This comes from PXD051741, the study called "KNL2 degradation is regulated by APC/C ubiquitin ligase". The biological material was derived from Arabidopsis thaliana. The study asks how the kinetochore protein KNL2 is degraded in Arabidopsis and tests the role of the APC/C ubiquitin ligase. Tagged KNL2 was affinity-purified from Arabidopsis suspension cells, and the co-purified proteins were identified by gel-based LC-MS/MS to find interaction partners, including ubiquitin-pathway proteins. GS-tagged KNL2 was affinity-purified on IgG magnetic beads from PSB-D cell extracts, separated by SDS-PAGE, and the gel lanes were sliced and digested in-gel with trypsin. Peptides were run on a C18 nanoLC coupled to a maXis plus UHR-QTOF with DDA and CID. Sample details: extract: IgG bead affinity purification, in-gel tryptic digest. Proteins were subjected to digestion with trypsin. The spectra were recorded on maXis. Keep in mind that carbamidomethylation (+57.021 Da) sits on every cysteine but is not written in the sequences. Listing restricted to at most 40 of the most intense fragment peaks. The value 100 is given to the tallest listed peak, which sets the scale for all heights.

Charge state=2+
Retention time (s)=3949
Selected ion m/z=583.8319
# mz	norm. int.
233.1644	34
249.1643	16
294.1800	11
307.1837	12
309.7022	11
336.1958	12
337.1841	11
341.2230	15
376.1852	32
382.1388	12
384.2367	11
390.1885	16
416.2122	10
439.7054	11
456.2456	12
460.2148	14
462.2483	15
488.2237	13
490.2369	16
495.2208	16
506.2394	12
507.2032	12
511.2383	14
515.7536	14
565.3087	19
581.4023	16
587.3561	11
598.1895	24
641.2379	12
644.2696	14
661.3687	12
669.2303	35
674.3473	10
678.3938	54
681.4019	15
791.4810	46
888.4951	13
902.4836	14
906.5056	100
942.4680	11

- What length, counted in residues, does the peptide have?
  It contains 9 residues.

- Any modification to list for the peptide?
  No.

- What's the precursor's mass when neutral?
  First m/z − 1.00728, then × 2: 1165.649 Da.

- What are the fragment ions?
  a2+ 233.1644, b3+ 376.1852, int(DILN) 456.2456, y4+ 565.3087, y5-NH3+ 661.3687, y5+ 678.3938, y6+ 791.4810, y7-H2O+ 888.4951, y7+ 906.5056

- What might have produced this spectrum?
  FLDILNLYR (0.99)

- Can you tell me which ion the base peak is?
  Peak at m/z 906.5056, assigned y7+: the last 7 residues (DILNLYR), charge 1+.